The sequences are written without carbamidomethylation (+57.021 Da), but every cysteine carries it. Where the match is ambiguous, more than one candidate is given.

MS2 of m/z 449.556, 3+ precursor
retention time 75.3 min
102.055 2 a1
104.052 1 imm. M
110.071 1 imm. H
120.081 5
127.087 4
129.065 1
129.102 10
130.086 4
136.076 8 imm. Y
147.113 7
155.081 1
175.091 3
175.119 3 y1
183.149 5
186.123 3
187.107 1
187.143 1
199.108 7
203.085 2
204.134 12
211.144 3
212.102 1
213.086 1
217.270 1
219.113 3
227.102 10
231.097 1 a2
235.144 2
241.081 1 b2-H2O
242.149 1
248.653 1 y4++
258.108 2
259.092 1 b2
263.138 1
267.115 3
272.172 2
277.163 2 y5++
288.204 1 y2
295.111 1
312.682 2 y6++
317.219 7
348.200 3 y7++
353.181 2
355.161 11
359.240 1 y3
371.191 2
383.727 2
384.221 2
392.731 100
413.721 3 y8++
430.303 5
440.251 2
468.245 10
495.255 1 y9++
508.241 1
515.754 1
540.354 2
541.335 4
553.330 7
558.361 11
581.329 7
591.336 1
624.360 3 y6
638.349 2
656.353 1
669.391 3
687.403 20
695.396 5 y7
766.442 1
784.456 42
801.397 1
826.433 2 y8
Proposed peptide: EEVYMAAGHALR 90%
Monoisotopic mass: 1345.6449 Da; Matched intensity: 11%; Bond coverage: 10 of 11; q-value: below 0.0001; Species: Homo sapiens; Residues whose order the peaks leave open: none

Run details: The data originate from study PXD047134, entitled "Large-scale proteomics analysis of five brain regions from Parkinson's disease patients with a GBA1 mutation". Species of origin: Homo sapiens. Sample details: material: brain tissue; clinical group: idiopathic Parkinson's disease. Proteins were digested with trypsin. Note that the data were acquired on Q Exactive HF with HCD fragmentation.